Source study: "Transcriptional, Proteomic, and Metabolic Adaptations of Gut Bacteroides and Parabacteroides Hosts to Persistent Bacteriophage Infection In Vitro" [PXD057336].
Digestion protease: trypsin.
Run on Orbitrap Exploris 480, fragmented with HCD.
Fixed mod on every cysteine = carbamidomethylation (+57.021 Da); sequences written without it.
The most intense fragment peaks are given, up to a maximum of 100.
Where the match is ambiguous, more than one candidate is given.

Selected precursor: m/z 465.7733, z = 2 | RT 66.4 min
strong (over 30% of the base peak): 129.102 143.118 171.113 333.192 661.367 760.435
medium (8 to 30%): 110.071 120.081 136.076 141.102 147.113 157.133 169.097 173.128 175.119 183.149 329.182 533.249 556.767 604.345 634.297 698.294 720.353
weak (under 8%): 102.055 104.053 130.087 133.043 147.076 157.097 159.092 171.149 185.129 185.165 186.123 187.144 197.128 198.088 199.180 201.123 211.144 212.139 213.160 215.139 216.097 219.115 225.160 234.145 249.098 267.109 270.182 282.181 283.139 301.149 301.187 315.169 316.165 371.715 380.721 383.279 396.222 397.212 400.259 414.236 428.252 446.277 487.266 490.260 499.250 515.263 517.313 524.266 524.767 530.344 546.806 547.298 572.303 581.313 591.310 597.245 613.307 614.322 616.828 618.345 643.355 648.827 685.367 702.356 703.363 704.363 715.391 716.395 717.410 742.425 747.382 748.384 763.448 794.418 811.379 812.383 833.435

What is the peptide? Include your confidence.
GLVGSAIWK - firm

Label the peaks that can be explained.
147.113 (y1) | 333.192 (y2) | 446.277 (y3) | 517.313 (y4) | 604.345 (y5) | 661.367 (y6) | 760.435 (y7) | 380.721 (y7^2+) | 171.113 (b2) | 270.182 (b3) | 414.236 (b5) | 129.102 (y1-18) | 130.087 (y1-17) | 316.165 (y2-17) | 643.355 (y6-18) | 742.425 (y7-18) | 371.715 (y7-18^2+) | 396.222 (b5-18) | 143.118 (a2) | 157.097 (VG internal) | 157.133 (AI-28 internal) | 185.129 (AI internal) | 185.165 (LV-28 internal) | 198.088 (GSA-18 internal) | 213.160 (LV internal) | 216.097 (GSA internal) | 329.182 (GSAI internal) | 159.092 (imm W)

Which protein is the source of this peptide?
GDP-L-fucose synthase (fcl, Q8A8E2, Bacteroides thetaiotaomicron), residues 14 to 22; the same sequence is also encoded elsewhere (other genes: 2).